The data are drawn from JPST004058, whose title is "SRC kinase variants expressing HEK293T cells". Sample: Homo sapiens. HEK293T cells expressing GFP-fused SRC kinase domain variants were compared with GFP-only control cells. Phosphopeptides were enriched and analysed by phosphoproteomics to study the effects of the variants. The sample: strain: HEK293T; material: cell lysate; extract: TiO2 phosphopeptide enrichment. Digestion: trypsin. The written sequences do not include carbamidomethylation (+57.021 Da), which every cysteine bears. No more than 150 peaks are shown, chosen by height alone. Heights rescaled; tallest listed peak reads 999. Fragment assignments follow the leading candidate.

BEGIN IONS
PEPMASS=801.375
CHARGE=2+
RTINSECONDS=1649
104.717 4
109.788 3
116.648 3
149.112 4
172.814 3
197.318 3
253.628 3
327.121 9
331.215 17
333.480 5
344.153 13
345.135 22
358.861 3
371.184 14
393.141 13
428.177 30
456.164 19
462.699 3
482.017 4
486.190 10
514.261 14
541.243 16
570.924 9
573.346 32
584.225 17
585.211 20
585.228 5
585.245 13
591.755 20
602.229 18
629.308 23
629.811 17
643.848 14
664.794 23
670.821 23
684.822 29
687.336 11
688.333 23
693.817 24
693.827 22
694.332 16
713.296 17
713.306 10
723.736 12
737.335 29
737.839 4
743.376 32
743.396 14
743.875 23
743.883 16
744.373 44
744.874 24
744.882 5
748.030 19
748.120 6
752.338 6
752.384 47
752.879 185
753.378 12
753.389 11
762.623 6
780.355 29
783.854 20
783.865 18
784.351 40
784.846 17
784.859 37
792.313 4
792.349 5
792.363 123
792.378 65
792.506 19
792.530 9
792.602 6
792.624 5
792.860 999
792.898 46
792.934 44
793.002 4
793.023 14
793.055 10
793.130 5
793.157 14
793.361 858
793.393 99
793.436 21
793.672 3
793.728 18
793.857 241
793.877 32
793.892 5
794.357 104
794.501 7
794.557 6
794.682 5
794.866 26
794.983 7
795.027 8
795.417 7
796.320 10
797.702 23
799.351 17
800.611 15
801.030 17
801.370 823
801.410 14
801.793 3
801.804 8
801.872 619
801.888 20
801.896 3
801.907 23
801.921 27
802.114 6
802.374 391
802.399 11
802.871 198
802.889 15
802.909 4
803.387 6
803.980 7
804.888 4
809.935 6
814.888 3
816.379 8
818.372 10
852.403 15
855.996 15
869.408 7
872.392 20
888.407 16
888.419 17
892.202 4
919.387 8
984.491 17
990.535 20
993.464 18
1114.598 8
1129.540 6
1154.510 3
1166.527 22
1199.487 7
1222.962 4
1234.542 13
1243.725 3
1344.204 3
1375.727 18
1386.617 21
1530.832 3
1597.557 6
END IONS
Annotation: 331.22 y2 | 573.35 y4 | 816.38 y5 | 1129.54 y8 | 629.31 y9 2+ | 1386.62 y10 | 693.83 y10 2+ | 737.34 y11 2+ | 345.14 b3 | 602.23 b5 | 799.35 y5-NH3 | 869.41 y6-H2O | 684.82 y10-H2O 2+ | 456.16 b4-NH3 | 584.23 b5-H2O | 585.21 b5-NH3 | 752.38 precursor-H3PO4 2+ | 792.36 precursor-H2O 2+ | 792.86 precursor-NH3 2+ | 585.23 b5-H2O iso1 | 629.81 y9 2+ iso1 | 694.33 y10 2+ iso1 | 737.84 y11 2+ iso1
Top candidate: QSEQELAY[+79.9663]LERR
Match confidence: 0.90
Chemical formula: C64H105N20O26P; Calculated monoisotopic mass: 1600.7247 Da; Backbone bonds with an ion: 8 of 11; Protein match: RNA-binding protein 6 (RBM6, P78332); Residues: 992-1003; Stretches of unproven order: L6-A7, L9-E10